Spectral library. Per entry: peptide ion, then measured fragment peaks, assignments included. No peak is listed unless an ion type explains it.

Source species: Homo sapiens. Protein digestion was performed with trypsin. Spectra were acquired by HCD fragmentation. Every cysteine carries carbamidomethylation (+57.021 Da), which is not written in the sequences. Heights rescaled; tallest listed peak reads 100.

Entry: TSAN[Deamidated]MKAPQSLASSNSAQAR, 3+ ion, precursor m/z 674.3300
159.077 5 (internal-SA)
161.093 22 (a2)
171.077 19 (b2-H2O)
175.119 7 (y1)
189.088 27 (b2)
201.124 5 (internal-SL)
226.119 9 (internal-PQ)
242.114 17 (b3-H2O)
246.156 5 (y2)
374.217 7 (y3)
445.253 13 (y4)
446.206 9 (internal-AN[Deamidated]MK)
500.234 14 (b10-H2O^2)
506.194 5 (b5)
509.240 11 (b10^2)
532.286 22 (y5)
556.776 7 (b11-H2O^2)
646.329 29 (y6)
705.328 11 (b7)
716.340 5 (y7-NH3)
733.361 43 (y7)
758.405 8 (y15^2)
802.381 5 (b8)
803.370 7 (y8-NH3)
820.394 100 (y8)
823.916 6 (y16^2)
873.417 10 (y9-H2O)
881.440 10 (y17^2)
891.431 82 (y9)
908.442 5 (y18-NH3^2)
916.952 15 (y18^2)
930.442 6 (b9)
999.457 9 (b10-H2O)
1004.528 16 (y10)
1017.468 16 (b10)
1091.548 17 (y11)
1130.558 5 (b11)
1316.663 14 (y13)
1387.705 5 (y14)
Reliability: 99%

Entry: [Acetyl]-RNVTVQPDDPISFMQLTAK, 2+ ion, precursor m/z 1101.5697
101.070 13 (imm. Q)
120.080 22 (imm. F)
129.101 10 (y1-H2O)
147.112 16 (y1)
218.150 25 (y2)
260.107 13 (internal-MQ)
319.197 42 (y3)
432.284 20 (y4)
560.349 16 (y5)
574.278 7 (b10-NH3^2)
612.356 20 (b5)
673.849 12 (b12-H2O^2)
682.848 10 (b12^2)
691.384 7 (y6)
740.407 56 (b6)
1067.506 100 (b9)
1135.615 51 (y10)
1277.638 35 (b11)
1462.729 27 (y13)
1642.786 28 (b14)
Reliability: 99%

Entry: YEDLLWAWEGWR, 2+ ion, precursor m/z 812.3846
136.076 100 (imm. Y)
159.092 24 (imm. W)
175.119 32 (y1)
229.118 9 (internal-DL)
265.118 37 (a2)
293.112 40 (b2)
300.167 7 (internal-LW)
358.160 13 (internal-EDL)
408.138 69 (b3)
418.219 35 (y3)
733.343 7 (y5)
804.377 35 (y6)
990.459 73 (y7)
1103.538 28 (y8)
1331.639 9 (y10)
Reliability: 99%